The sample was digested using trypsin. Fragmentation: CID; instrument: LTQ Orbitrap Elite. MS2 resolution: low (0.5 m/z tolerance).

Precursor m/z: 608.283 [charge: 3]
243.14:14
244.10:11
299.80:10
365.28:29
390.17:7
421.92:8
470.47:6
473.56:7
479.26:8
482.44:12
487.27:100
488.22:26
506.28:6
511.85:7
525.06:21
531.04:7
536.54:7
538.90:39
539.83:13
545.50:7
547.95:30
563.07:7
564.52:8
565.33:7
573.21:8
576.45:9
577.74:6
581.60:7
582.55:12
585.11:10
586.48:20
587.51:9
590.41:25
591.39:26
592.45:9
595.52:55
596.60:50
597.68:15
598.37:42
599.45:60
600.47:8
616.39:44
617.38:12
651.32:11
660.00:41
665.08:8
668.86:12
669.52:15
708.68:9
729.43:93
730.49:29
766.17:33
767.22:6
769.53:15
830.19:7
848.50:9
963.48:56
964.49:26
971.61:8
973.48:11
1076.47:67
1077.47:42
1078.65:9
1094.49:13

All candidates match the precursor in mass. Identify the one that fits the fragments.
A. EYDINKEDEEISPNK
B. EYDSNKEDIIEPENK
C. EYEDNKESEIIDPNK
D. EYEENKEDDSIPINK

Pick B, EYDSNKEDIIEPENK. Matched ions (b and y): 4 for A, 14 for B, 7 for C and 4 for D.

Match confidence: confident
Fragment assignments: 243.14 [y2-H2O] | 365.28 [y6++] | 421.92 [y7++] | 479.26 [y8++] | 482.44 [b8-H2O++] | 487.27 [y4] | 488.22 [y4 13C] | 538.90 [b9-H2O++] | 547.95 [b9++] | 595.52 [b10-H2O++] | 616.39 [y5] | 617.38 [y5 13C] | 660.00 [b11-H2O++] | 665.08 [y11++] | 668.86 [b11++] | 708.68 [y12++ or b12-H2O++] | 729.43 [y6] | 730.49 [y6 13C] | 766.17 [y13++] | 1094.49 [b9]